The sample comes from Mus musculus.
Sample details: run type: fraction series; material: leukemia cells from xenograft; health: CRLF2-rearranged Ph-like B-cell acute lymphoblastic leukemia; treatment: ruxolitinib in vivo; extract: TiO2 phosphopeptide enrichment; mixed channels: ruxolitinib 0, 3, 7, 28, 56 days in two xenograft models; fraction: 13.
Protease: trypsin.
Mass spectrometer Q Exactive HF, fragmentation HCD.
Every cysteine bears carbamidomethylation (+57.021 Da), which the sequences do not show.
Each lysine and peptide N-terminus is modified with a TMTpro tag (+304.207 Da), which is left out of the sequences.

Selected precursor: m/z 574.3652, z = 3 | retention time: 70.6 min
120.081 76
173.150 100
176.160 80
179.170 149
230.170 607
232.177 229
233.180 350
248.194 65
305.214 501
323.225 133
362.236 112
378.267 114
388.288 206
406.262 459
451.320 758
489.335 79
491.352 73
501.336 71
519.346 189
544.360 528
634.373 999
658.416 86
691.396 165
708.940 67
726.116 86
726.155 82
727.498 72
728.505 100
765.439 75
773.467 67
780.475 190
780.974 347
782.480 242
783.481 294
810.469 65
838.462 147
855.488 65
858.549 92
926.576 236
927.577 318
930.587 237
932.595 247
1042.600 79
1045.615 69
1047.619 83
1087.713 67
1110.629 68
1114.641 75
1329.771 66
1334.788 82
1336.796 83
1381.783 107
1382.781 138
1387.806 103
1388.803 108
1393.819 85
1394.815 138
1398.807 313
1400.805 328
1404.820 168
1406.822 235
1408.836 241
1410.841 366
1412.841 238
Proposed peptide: TLDGFKK, probability 0.99
Matched intensity: 35%; Cleavages seen: 6 of 6; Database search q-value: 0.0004; From protein: Protein disulfide-isomerase (P4hb, P09103); Species: Mus musculus; Measured neutral mass: 1720.074 Da; Order not shown by the fragments: none
What each peak is:
y1	451.32
y4	1087.71
y4^2	544.36
y6^2	658.42
b1	406.26
b2	519.35
b3	634.37
b4	691.40
b5	838.46
b2-H2O	501.34
a1	378.27
a2	491.35
a5	810.47
Imm-F	120.08
tag ion	305.21